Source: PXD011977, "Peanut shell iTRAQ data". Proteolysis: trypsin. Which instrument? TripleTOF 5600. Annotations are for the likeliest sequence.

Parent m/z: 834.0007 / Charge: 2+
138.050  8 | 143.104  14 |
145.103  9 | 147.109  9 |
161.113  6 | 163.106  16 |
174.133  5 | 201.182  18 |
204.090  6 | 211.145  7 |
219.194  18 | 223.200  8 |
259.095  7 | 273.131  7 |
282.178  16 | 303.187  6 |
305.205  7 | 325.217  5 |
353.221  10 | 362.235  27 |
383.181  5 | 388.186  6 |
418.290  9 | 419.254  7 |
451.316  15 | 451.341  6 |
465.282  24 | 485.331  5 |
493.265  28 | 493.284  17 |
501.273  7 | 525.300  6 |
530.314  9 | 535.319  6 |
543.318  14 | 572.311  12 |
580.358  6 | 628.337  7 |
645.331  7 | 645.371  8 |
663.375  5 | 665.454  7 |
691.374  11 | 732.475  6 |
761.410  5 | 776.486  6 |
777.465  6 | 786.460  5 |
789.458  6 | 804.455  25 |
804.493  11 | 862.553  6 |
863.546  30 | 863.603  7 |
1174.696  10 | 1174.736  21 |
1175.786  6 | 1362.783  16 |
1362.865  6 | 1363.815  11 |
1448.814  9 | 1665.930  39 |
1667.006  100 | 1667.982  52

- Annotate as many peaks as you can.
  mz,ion
451.316,y1 +K(+304.21)
665.454,y3 +TL
863.546,y5 +PT
1174.736,y8 +PTI
362.235,b1 +(+304.21)-G
493.265,b2 +M
691.374,b4 +PT
804.455,b5 +I
572.311,b3-H2O
786.460,b5-H2O
465.282,a2
663.375,a4
1667.006,prec

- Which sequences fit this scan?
  (+304.21)-GMPTIPTTLK(+304.21)
Confidence in the match: 0.99

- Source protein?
  hydroxyacylglutathione hydrolase (Ahy_B08g094318, A0A444Y8H8), residues 277 to 286 (not unique: other genes encoding it, 1).

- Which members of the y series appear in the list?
  y1, y3, y5 and y8.

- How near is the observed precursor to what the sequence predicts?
  By calculation the m/z is 834.0047, which means an error of -4.8 ppm.

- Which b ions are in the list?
  b1, b2, b4 and b5.